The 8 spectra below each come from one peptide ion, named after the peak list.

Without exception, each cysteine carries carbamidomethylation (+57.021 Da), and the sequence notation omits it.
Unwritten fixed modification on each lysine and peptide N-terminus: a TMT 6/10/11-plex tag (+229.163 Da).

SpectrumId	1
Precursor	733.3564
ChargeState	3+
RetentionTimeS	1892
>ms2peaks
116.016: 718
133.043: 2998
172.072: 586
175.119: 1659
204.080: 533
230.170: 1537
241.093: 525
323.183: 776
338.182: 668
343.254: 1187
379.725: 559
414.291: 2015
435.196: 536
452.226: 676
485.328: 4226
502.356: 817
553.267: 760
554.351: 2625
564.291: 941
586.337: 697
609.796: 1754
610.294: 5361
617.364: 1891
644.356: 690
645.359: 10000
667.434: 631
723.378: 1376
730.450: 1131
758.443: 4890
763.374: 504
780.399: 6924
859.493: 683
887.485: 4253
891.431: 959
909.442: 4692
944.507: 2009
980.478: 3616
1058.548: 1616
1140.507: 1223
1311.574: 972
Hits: {"LAACLEGNCAEGLGTNYR": "99%"}
Ions assigned: 133.043 -> imm. C(cam), 172.072 -> GN internal, 175.119 -> y1, 230.170 -> whole tag, 338.182 -> y2, 343.254 -> b1, 414.291 -> b2, 435.196 -> y3-NH3, 452.226 -> y3, 485.328 -> b3, 553.267 -> y4, 610.294 -> y5, 617.364 -> a4, 645.359 -> b4, 723.378 -> y6, 730.450 -> a5, 758.443 -> b5, 763.374 -> y7-NH3, 780.399 -> y7, 859.493 -> a6, 887.485 -> b6, 891.431 -> y8-H2O, 909.442 -> y8, 944.507 -> b7, 980.478 -> y9, 1058.548 -> b8, 1140.507 -> y10, 1311.574 -> y12

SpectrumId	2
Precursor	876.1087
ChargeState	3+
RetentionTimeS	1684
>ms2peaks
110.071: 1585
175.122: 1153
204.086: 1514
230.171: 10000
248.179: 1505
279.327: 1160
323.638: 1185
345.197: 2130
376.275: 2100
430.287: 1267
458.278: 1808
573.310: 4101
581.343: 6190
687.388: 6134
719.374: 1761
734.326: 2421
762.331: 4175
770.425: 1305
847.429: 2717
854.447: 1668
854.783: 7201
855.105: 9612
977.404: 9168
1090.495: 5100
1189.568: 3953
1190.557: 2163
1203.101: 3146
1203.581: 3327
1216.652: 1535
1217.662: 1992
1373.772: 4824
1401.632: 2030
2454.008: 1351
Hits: {"DIDECDIVPDACKGGM[Oxidation]K": "99%"}
Ions assigned: 230.171 -> whole tag, 345.197 -> b1, 376.275 -> y1, 430.287 -> a2, 458.278 -> b2, 573.310 -> b3, 719.374 -> y9^2, 977.404 -> b6, 1090.495 -> b7, 1189.568 -> b8, 1401.632 -> b10

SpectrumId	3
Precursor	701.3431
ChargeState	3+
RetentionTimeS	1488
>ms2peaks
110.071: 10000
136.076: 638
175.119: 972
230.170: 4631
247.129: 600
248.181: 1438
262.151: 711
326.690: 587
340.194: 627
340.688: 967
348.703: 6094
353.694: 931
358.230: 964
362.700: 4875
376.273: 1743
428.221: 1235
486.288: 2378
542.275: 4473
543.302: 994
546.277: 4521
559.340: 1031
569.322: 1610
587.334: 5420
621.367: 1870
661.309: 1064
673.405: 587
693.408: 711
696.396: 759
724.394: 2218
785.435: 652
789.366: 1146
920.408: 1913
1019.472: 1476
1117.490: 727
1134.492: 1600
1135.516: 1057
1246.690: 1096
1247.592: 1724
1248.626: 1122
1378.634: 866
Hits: {"QQTHMLDVMQDHFSR": "99%"}
Ions assigned: 110.071 -> imm. H, 175.119 -> y1, 230.170 -> whole tag, 262.151 -> y2, 353.694 -> b4-H2O^2, 358.230 -> b1, 362.700 -> b4^2, 428.221 -> b5^2, 486.288 -> b2, 542.275 -> b7^2, 546.277 -> y4, 559.340 -> a3, 569.322 -> b3-H2O, 587.334 -> b3, 661.309 -> y5, 696.396 -> a4, 724.394 -> b4, 789.366 -> y6, 920.408 -> y7, 1019.472 -> y8, 1117.490 -> y9-NH3, 1134.492 -> y9, 1247.592 -> y10, 1378.634 -> y11

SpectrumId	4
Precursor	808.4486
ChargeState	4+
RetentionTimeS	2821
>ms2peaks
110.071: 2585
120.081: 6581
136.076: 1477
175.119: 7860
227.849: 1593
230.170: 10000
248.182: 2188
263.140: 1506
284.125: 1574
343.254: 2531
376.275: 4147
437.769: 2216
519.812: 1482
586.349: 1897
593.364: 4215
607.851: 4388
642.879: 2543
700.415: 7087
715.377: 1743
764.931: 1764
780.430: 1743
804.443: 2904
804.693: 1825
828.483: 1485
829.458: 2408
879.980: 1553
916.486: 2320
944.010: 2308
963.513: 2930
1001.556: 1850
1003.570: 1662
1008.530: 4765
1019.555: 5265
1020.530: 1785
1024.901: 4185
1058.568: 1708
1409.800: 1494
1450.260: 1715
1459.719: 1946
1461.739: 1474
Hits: {"LNEELKVDEETQEVLENLKDR": "99%"}
Ions assigned: 175.119 -> y1, 230.170 -> whole tag, 343.254 -> b1, 437.769 -> y5^2, 593.364 -> b6^2, 700.415 -> b8^2, 715.377 -> b4, 764.931 -> b9^2, 829.458 -> b10^2, 879.980 -> b11^2, 916.486 -> y13^2, 944.010 -> b12^2, 963.513 -> y20^3, 1003.570 -> y6, 1008.530 -> b13^2, 1019.555 -> b20^3

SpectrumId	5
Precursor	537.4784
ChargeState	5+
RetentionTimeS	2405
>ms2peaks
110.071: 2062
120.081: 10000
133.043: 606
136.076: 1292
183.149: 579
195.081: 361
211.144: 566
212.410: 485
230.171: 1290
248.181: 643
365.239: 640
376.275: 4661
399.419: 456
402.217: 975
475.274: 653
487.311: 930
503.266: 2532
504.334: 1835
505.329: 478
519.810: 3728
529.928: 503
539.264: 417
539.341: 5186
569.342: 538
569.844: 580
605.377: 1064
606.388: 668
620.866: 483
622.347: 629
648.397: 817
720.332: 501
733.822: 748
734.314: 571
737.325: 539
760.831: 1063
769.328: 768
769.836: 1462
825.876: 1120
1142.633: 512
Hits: {"GDTFSCM[Oxidation]VGHEALPLAFTQK": "90%"}
Ions assigned: 110.071 -> imm. H, 120.081 -> imm. F, 133.043 -> imm. C(cam), 183.149 -> LP-CO internal, 211.144 -> LP internal, 230.171 -> whole tag, 376.275 -> y1, 402.217 -> b2, 475.274 -> a3, 487.311 -> y2-NH3, 503.266 -> b3, 504.334 -> y2, 605.377 -> y3, 733.822 -> b11^2, 769.328 -> b12^2, 825.876 -> b13^2

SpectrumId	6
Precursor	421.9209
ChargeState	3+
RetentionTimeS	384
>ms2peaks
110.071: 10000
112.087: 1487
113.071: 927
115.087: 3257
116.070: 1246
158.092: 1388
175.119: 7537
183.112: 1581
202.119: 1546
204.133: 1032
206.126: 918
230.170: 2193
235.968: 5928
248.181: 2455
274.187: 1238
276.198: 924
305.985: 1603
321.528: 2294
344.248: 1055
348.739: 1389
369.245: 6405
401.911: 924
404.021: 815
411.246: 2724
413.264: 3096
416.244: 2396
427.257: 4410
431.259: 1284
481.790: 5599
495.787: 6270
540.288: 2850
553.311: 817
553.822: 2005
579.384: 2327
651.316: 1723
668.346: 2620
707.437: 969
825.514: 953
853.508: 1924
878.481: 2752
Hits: {"RPLQEHVR": "99%"}
Ions assigned: 110.071 -> imm. H, 112.087 -> imm. R-NH3, 158.092 -> y1-NH3, 175.119 -> y1, 206.126 -> y3^2, 230.170 -> whole tag, 274.187 -> y2, 411.246 -> y3, 416.244 -> prec-NH3^3, 427.257 -> b5^2, 495.787 -> b6^2, 540.288 -> y4, 579.384 -> b3-NH3, 651.316 -> y5-NH3, 668.346 -> y5, 707.437 -> b4-NH3, 825.514 -> a5, 853.508 -> b5, 878.481 -> y7

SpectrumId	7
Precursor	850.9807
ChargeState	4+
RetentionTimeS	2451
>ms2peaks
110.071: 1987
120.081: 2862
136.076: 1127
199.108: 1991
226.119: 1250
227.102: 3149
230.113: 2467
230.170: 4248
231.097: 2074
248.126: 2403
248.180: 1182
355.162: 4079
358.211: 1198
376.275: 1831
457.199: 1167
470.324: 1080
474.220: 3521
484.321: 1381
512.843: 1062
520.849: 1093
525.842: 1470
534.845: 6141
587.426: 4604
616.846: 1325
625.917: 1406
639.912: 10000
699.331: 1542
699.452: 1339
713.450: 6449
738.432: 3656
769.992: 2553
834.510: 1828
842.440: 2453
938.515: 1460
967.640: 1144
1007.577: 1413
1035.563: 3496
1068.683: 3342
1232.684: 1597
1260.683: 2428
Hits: {"KPPSVTPIFLEPPPKEEGAPGAPEQT": "90%"}
Ions assigned: 120.081 -> imm. F, 199.108 -> TP internal, 226.119 -> GAP internal, 227.102 -> EP internal, 230.113 -> y2-H2O, 230.170 -> whole tag, 231.097 -> y2-NH3, 248.126 -> y2, 355.162 -> PEQ internal, 358.211 -> PIF internal, 457.199 -> y4-NH3, 474.220 -> y4, 484.321 -> b5^2, 525.842 -> b6-H2O^2, 534.845 -> b6^2, 587.426 -> b1, 639.912 -> b8^2, 699.331 -> y7, 713.450 -> b9^2, 769.992 -> b10^2, 834.510 -> b11^2, 967.640 -> b5, 1068.683 -> b6

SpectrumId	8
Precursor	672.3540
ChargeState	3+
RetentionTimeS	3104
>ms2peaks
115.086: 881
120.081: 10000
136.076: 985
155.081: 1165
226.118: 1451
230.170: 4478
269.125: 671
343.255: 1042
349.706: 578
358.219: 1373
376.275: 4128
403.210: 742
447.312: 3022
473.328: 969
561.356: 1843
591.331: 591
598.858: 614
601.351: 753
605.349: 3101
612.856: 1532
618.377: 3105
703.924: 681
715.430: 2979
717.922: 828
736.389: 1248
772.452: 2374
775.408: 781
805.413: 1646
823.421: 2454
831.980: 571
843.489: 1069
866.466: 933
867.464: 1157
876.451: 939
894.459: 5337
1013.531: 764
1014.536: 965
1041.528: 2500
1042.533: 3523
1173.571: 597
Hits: {"LFDMSAFMAGPGNAK": "99%"}
Ions assigned: 120.081 -> imm. F, 155.081 -> GP internal, 226.118 -> AGP internal, 230.170 -> whole tag, 269.125 -> PGN internal, 343.255 -> b1, 349.706 -> y5-NH3^2, 358.219 -> y5^2, 376.275 -> y1, 447.312 -> y2, 561.356 -> y3, 601.351 -> y4-NH3, 605.349 -> b3, 618.377 -> y4, 715.430 -> y5, 736.389 -> b4, 772.452 -> y6, 805.413 -> b5-H2O, 823.421 -> b5, 843.489 -> y7, 866.466 -> a6, 876.451 -> b6-H2O, 894.459 -> b6, 1013.531 -> a7, 1014.536 -> a7+i, 1041.528 -> b7

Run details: The sample under study is from Homo sapiens. The study characterizes the vitreous proteome and phosphoproteome of patients with idiopathic epiretinal membrane, compared with patients with idiopathic macular hole as controls, to find fibrosis-related biomarkers and therapeutic targets. Samples were TMT-labelled and pooled, with parallel reaction monitoring used for verification. Sample conditions: material: vitreous humor. The enzyme used for digestion was trypsin. Fragmentation: HCD; instrument: Orbitrap Exploris 480.